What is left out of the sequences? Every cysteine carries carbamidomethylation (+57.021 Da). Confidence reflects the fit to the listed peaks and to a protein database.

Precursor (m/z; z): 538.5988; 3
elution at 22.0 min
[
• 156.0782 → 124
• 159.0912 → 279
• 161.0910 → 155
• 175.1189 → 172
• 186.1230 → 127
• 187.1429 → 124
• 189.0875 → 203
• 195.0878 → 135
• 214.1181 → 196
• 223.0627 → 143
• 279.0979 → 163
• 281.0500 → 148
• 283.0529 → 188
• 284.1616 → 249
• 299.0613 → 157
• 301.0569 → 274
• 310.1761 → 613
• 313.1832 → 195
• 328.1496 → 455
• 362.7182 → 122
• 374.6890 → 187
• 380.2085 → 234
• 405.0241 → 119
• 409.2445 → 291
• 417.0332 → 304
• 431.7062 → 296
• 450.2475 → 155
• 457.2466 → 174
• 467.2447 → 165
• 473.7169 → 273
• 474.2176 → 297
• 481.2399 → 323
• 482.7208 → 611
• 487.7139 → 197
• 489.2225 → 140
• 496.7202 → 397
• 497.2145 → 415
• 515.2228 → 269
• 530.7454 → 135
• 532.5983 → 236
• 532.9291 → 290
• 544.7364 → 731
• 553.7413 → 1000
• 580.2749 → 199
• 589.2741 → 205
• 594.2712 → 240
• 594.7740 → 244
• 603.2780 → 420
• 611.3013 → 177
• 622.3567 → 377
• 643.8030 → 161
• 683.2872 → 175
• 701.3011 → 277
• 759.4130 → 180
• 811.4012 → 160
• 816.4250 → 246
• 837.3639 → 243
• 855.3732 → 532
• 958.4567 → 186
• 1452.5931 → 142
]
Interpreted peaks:
310.1761,y2
409.2445,y3
622.3567,y5
759.4130,y6
380.2085,y6²⁺
457.2466,y8²⁺
515.2228,b4
701.3011,b5
855.3732,b7
496.7202,b8²⁺
553.7413,b9²⁺
603.2780,b10²⁺
497.2145,b4-H2O
683.2872,b5-H2O
837.3639,b7-H2O
487.7139,b8-H2O²⁺
544.7364,b9-H2O²⁺
594.2712,b10-H2O²⁺
643.8030,b11-H2O²⁺
532.5983,precursor-H2O³⁺
532.9291,precursor-NH3³⁺
186.1230,internal NV-CO
195.0878,internal GH
214.1181,internal NV
450.2475,internal HNVV
159.0912,Imm-W
594.7740,b10-H2O²⁺ isotope
Top hit: EDNRWPGHNVVYK (0.99)
Monoisotopic mass: 1612.7746 Da | Precursor mass error: -0.0 ppm | Backbone bonds with an ion: 7 of 12 | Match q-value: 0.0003 | Observed mass: 1612.775 Da | Stretches of unproven order: E1-R4, P6-G7, Y12-K13

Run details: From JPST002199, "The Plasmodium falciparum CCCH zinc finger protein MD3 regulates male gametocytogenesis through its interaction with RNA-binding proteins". Conditions of this sample: organism: Plasmodium falciparum. Proteolytic enzyme: trypsin. Fragmentation by HCD.